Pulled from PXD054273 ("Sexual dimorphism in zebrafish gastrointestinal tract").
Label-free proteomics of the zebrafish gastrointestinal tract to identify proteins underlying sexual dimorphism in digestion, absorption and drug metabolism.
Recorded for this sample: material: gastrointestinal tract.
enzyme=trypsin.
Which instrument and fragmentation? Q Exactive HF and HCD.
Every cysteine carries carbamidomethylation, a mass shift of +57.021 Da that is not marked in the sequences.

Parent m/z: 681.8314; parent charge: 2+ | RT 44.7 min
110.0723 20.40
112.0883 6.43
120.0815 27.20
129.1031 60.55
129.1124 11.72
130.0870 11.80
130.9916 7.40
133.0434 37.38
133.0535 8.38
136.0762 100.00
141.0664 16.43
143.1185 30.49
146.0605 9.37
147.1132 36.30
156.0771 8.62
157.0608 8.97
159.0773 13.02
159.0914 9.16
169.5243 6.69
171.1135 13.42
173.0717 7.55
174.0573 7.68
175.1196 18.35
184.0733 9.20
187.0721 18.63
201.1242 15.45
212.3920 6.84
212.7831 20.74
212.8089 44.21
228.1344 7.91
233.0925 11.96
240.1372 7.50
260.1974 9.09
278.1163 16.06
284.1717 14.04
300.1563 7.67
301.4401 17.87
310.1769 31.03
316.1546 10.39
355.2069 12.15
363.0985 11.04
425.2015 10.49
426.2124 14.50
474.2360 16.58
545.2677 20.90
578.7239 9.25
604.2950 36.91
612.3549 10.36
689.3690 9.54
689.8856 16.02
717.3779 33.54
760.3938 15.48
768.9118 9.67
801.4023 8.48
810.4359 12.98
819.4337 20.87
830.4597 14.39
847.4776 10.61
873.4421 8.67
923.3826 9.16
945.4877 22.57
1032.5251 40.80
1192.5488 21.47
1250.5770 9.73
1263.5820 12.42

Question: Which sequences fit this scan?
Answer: VACSDLLNDDLK [99%]

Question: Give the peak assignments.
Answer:
* 129.10 = y(1)-H2O
* 130.09 = y(1)-NH3
* 133.04 = imm C(cam)
* 143.12 = a(2)
* 147.11 = y(1)
* 171.11 = b(2)
* 260.20 = y(2)
* 363.10 = int. CSD
* 604.30 = y(5)
* 717.38 = y(6)
* 830.46 = y(7)
* 945.49 = y(8)
* 1032.53 = y(9)
* 1192.55 = y(10)
* 1263.58 = y(11)

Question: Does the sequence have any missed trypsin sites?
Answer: Missed cleavages: none.

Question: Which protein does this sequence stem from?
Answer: lysozyme (lyz, Q90YS5), residues 94 to 105.

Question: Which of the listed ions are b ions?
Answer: b2.